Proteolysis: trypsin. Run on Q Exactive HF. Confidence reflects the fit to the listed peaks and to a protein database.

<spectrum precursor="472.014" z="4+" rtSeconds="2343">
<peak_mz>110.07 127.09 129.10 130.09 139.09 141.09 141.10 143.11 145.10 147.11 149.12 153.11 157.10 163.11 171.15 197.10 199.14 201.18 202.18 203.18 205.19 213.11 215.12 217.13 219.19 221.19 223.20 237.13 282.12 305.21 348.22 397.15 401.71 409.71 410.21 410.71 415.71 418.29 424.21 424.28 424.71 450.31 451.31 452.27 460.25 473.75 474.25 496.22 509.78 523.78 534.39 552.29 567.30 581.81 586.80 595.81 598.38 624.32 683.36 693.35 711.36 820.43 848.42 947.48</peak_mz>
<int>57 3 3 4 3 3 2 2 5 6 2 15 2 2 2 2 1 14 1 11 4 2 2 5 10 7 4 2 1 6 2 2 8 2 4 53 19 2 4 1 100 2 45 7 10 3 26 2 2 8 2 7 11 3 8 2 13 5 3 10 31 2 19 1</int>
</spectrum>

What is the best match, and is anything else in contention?
[iTRAQ8plex]-FN[Deamidated]GSHVVGSPFK[iTRAQ8plex], probability 98%

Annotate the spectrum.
{"imm(H)": 110.07, "VG-CO internal": 129.10, "VG internal": 157.10, "VV-CO internal": 171.15, "VV internal": 199.14, "HV internal": 237.13, "GSH internal": 282.12, "y3++": 348.22, "N[Deamidated]GSH internal": 397.15, "b5-H2O++": 415.71, "a1": 424.28, "b5++": 424.71, "y1": 451.31, "b6++": 474.25, "b7++": 523.78, "b8++": 552.29, "b2": 567.30, "b9-H2O++": 586.80, "b9++": 595.81, "y2": 598.38, "b3": 624.32, "a4": 683.36, "b4-H2O": 693.35, "b4": 711.36, "a5": 820.43, "b5": 848.42, "b6": 947.48}

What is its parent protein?
Filamin B (FLNB, A0A452ETD8), residues 2361 to 2372; number of other genes with the same peptide: 8.

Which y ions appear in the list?
y1, y2 and y3.